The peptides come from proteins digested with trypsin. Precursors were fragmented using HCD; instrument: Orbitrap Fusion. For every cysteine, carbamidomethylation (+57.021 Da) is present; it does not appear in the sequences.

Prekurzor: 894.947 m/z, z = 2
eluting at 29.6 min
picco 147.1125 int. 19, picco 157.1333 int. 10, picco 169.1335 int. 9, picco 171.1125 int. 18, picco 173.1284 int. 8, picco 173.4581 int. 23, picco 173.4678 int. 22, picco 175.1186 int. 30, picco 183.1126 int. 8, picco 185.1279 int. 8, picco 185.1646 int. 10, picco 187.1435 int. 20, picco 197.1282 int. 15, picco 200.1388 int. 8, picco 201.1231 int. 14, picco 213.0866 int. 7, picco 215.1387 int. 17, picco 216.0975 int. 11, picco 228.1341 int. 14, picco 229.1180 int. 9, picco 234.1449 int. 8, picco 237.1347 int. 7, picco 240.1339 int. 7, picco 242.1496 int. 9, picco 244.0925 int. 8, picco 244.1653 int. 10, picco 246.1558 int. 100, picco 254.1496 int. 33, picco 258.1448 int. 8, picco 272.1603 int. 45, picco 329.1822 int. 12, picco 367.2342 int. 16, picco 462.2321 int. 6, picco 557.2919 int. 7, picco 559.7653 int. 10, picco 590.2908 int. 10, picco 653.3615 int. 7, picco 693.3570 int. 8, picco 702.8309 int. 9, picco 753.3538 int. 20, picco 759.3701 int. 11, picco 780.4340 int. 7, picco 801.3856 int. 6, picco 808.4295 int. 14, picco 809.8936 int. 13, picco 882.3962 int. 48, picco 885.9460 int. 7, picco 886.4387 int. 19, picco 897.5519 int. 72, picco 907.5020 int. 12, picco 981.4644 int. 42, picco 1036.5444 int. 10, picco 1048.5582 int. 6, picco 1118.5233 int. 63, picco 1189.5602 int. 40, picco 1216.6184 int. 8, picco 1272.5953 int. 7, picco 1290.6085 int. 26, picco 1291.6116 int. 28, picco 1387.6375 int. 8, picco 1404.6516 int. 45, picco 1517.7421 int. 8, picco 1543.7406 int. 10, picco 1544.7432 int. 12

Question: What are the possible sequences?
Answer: GITINTAHVEYQTDAR
Match confidence: near certain

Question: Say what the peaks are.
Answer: b2 at 171.11, y1 at 175.12, IT-CO internal at 187.14, IT-H2O internal at 197.13, IN-CO internal at 200.14, VE-CO internal at 201.12, IT internal at 215.14, NT internal at 216.10, IN internal at 228.13, VE internal at 229.12, HV internal at 237.13, a3 at 244.17, y2 at 246.16, b3-H2O at 254.15, b3 at 272.16, TIN internal at 329.18, b4-H2O at 367.23, y4 at 462.23, y9 2+ at 559.77, y5 at 590.29, b7-H2O at 653.36, y12 2+ at 702.83, y6 at 753.35, y13 2+ at 759.37, a8 at 780.43, y14-NH3 2+ at 801.39, b8 at 808.43, y14 2+ at 809.89, y7 at 882.40, prec-H2O 2+ at 885.95, prec-NH3 2+ at 886.44, b9 at 907.50, y8 at 981.46, b10 at 1036.54, y9 at 1118.52, y10 at 1189.56, y11-H2O at 1272.60, y11 at 1290.61, y11 13C at 1291.61, y12-NH3 at 1387.64, y12 at 1404.65, y13 at 1517.74, b14 at 1543.74, b14 13C at 1544.74

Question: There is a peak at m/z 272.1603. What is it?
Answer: m/z 272.1603, ion b3, the first 3 residues (GIT), charge 1+.

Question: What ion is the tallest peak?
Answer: m/z 246.1558: y2, the last 2 residues (AR), charge 1+.

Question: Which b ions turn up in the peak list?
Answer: b2, b3, b8, b9, b10 and b14.

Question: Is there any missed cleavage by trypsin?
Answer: Missed sites: 0.